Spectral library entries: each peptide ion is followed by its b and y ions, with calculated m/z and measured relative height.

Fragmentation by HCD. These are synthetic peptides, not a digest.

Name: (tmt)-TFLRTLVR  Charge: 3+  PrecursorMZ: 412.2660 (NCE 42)
175.119 / 1.00 "y1"
274.187 / 0.24 "y2"
322.714 / 0.03 "y5^2"
331.218 / 0.67 "b1"
374.239 / 0.30 "b4^2"
379.256 / 0.06 "y6^2"
387.271 / 0.24 "y3"
424.763 / 0.17 "b5^2"
452.790 / 0.08 "y7^2"
478.286 / 0.59 "b2"
481.305 / 0.09 "b6^2"
488.319 / 0.36 "y4"
530.839 / 0.03 "b7^2"
591.370 / 0.10 "b3"

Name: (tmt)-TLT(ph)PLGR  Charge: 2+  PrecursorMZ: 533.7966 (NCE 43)
175.119 / 0.68 "y1"
232.140 / 0.20 "y2"
331.218 / 0.47 "b1"
345.224 / 0.06 "y3"
442.277 / 1.00 "y4"
444.302 / 0.30 "b2"

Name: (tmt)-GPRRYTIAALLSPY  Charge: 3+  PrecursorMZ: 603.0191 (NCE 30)
182.081 / 0.04 "y1"
279.134 / 1.00 "y2"
366.166 / 0.13 "y3"
608.362 / 0.08 "b9^2"
664.904 / 0.28 "b10^2"
721.446 / 0.40 "b11^2"
764.962 / 0.85 "b12^2"

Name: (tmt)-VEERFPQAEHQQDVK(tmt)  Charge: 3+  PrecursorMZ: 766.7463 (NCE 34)
329.239 / 0.18 "b1"
372.216 / 0.22 "b4^2"
376.276 / 0.65 "y1"
445.750 / 0.08 "b5^2"
458.281 / 0.24 "b2"
475.344 / 1.00 "y2"
492.277 / 0.23 "y6^2"
494.277 / 0.02 "b6^2"
556.799 / 0.03 "y7^2"
558.306 / 0.11 "b7^2"
587.324 / 0.11 "b3"
590.371 / 0.30 "y3"
592.317 / 0.06 "y8^2"
593.825 / 0.10 "b8^2"
658.346 / 0.50 "b9^2"
704.873 / 0.18 "y10^2"
718.430 / 0.42 "y4"
726.875 / 0.53 "b10^2"
743.425 / 0.12 "b4"
778.407 / 0.07 "y11^2"
790.905 / 0.37 "b11^2"
846.488 / 0.27 "y5"
854.934 / 0.16 "b12^2"
856.458 / 0.13 "y12^2"
890.493 / 0.05 "b5"
912.447 / 0.77 "b13^2"
920.979 / 0.17 "y13^2"
961.982 / 0.12 "b14^2"
983.547 / 0.15 "y6"
985.500 / 0.10 "y14^2"
1115.605 / 0.03 "b7"
1183.627 / 0.03 "y8"
1186.642 / 0.02 "b8"
1315.684 / 0.13 "b9"
1408.738 / 0.05 "y10"
1452.743 / 0.03 "b10"

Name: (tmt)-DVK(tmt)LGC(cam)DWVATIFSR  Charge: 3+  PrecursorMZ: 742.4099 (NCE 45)
175.119 / 0.47 "y1"
262.151 / 0.10 "y2"
345.197 / 0.88 "b1"
401.265 / 0.16 "b3^2"
409.219 / 0.11 "y3"
444.266 / 0.19 "b2"
457.807 / 0.10 "b4^2"
486.318 / 0.07 "b5^2"
522.303 / 0.06 "y4"
566.333 / 0.07 "b6^2"
623.351 / 0.12 "y5"
623.847 / 1.00 "b7^2"
694.388 / 0.15 "y6"
716.887 / 0.14 "b8^2"
766.421 / 0.06 "b9^2"
793.457 / 0.06 "y7"
801.523 / 0.02 "b3"
801.939 / 0.04 "b10^2"
979.536 / 0.19 "y8"
1094.563 / 0.02 "y9"
1246.687 / 0.02 "b7"
1254.594 / 0.01 "y10"
1311.615 / 0.03 "y11"
1424.699 / 0.02 "y12"

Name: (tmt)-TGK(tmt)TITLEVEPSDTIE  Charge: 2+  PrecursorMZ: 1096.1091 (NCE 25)
261.145 / 0.03 "y2"
331.218 / 0.03 "b1"
362.192 / 0.02 "y3"
651.905 / 0.13 "b8^2"
661.304 / 1.00 "y6"
701.440 / 0.23 "b9^2"
745.497 / 0.03 "b3"
765.961 / 0.98 "b10^2"
790.346 / 0.20 "y7"
814.487 / 0.11 "b11^2"
846.545 / 0.02 "b4"
858.003 / 0.11 "b12^2"
889.415 / 0.05 "y8"
915.517 / 0.79 "b13^2"
959.629 / 0.08 "b5"
966.041 / 0.64 "b14^2"
1018.458 / 0.04 "y9"
1022.583 / 0.99 "b15^2"
1060.677 / 0.04 "b6"
1131.542 / 0.02 "y10"
1173.761 / 0.09 "b7"
1232.589 / 0.02 "y11"
1302.803 / 0.09 "b8"
1401.872 / 0.11 "b9"
1530.914 / 0.24 "b10"

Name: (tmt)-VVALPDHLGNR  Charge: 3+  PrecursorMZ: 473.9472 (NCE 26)
175.119 / 0.05 "y1"
289.162 / 0.02 "y2"
298.667 / 0.50 "y5^2"
329.239 / 0.04 "b1"
346.183 / 0.46 "y3"
356.180 / 0.03 "y6^2"
404.707 / 1.00 "y7^2"
428.307 / 0.11 "b2"
459.267 / 0.48 "y4"
461.249 / 0.06 "y8^2"
481.287 / 0.55 "b7^2"
499.344 / 0.85 "b3"
537.829 / 0.14 "b8^2"
546.301 / 0.02 "y10^2"
566.340 / 0.02 "b9^2"
596.326 / 0.26 "y5"
612.428 / 0.86 "b4"
623.361 / 0.05 "b10^2"
711.353 / 0.18 "y6"
808.406 / 0.42 "y7"
824.508 / 0.34 "b6"

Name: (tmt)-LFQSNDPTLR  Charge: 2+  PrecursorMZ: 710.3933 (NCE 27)
175.119 / 0.07 "y1"
343.254 / 0.08 "b1"
486.303 / 1.00 "y4"
490.323 / 0.04 "b2"
618.381 / 0.04 "b3"
705.413 / 0.01 "b4"
802.405 / 0.02 "y7"
819.456 / 0.02 "b5"
930.464 / 0.02 "y8"
934.483 / 0.85 "b6"
1077.532 / 0.07 "y9"
1132.584 / 0.02 "b8"
1245.668 / 0.03 "b9"

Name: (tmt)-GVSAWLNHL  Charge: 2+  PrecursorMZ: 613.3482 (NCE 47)
132.102 / 0.01 "y1"
269.161 / 0.26 "y2"
287.192 / 0.24 "b1"
383.204 / 0.03 "y3"
386.260 / 0.32 "b2"
473.292 / 0.73 "b3"
544.329 / 1.00 "b4"
730.409 / 0.31 "b5"
843.493 / 0.06 "b6"
957.536 / 0.02 "b7"

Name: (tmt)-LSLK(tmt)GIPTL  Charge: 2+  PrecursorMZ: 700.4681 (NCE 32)
233.150 / 0.02 "y2"
330.202 / 0.21 "y3"
343.254 / 0.08 "b1"
430.286 / 0.03 "b2"
450.818 / 0.05 "b4^2"
479.328 / 0.12 "b5^2"
535.871 / 1.00 "b6^2"
543.370 / 0.02 "b3"
584.397 / 0.03 "b7^2"
634.921 / 0.18 "b8^2"
857.566 / 0.02 "y6"
900.628 / 0.02 "b4"
957.650 / 0.04 "b5"
970.650 / 0.02 "y7"
1057.682 / 0.05 "y8"
1070.734 / 0.15 "b6"

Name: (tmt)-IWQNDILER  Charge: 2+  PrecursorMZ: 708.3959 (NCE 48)
175.119 / 1.00 "y1"
304.162 / 0.13 "y2"
343.254 / 0.72 "b1"
417.246 / 0.08 "y3"
529.334 / 0.23 "b2"
530.330 / 0.50 "y4"
645.357 / 0.04 "y5"
657.392 / 0.14 "b3"
759.400 / 0.02 "y6"
771.435 / 0.03 "b4"
886.462 / 0.27 "b5"
887.458 / 0.18 "y7"
1073.537 / 0.03 "y8"

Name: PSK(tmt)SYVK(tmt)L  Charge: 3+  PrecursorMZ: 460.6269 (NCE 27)
132.102 / 0.04 "y1"
185.092 / 0.10 "b2"
271.679 / 0.32 "b3^2"
315.195 / 0.30 "b4^2"
396.726 / 0.48 "b5^2"
446.260 / 0.25 "b6^2"
489.360 / 1.00 "y2"
542.350 / 0.12 "b3"
588.428 / 0.92 "y3"
598.394 / 0.37 "y6^2"
624.889 / 0.03 "b7^2"
629.382 / 0.04 "b4"
641.910 / 0.69 "y7^2"
751.492 / 0.15 "y4"
792.445 / 0.03 "b5"
838.524 / 0.13 "y5"